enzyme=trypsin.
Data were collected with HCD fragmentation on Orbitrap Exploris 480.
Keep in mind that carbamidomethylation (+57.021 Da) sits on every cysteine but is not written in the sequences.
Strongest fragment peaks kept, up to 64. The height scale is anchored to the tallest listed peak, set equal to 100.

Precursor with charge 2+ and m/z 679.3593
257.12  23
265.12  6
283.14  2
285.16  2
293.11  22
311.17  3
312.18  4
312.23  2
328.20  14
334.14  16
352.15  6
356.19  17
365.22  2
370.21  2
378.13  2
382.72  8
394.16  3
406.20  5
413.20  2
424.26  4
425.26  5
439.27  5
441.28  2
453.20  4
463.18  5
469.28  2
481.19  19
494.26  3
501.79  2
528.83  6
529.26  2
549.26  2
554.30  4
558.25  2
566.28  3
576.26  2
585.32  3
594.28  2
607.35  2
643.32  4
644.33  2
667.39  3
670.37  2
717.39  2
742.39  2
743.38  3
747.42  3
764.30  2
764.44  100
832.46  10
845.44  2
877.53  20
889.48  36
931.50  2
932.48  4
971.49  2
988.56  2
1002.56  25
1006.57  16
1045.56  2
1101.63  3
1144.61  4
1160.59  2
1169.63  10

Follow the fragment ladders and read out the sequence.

With a charge of 2+, the precursor at m/z 679.3593 amounts to 1356.704 Da as a neutral molecule.

From a start of water plus a proton (19.018), the y ions read from the C-terminal end:
y2 312.18: +293.16 = tentatively H + R, order unknown
y3 425.26: +113.08 = L/I
y4 554.30: +129.04 = E
y5 667.39: +113.09 = L/I
y6 764.44: +97.05 = P
y7 877.53: +113.09 = L/I
y8 1006.57: +129.04 = E
y9 1169.63: +163.06 = Y
Step from the last y ion to MH+: 188.08 = tentatively G + M, or S + T, order unknown

The b ladder begins at 1.007 (a proton) and is read from the N-terminus:
b? 352.15: +351.14 = a stretch of undetermined residues
b? 481.19: +129.04 = E
b? 594.28: +113.09 = L/I

Partial sequence: (188.08 Da)YELPLEL(293.16 Da). L = Leu or Ile.

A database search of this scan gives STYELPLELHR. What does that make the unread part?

188.08 Da is ST, whose residues add up to 188.080.
293.16 Da is HR, whose residues add up to 293.160.
The peptide's calculated mass is 1356.704 Da.

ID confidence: 0.99
Peak assignments: y2 at 312.18 | y3 at 425.26 | y4 at 554.30 | y5 at 667.39 | y6 at 764.44 | y6(2+) at 382.72 | y7 at 877.53 | y7(2+) at 439.27 | y8 at 1006.57 | y9 at 1169.63 | y9(2+) at 585.32 | b3 at 352.15 | b4 at 481.19 | b5 at 594.28 | y6-17 at 747.42 | y8-18 at 988.56 | b3-18 at 334.14 | b4-18 at 463.18 | b5-18 at 576.26 | a4 at 453.20 | a5 at 566.28 | int TY at 265.12 | int YE at 293.11 | int TYE at 394.16 | int YEL at 406.20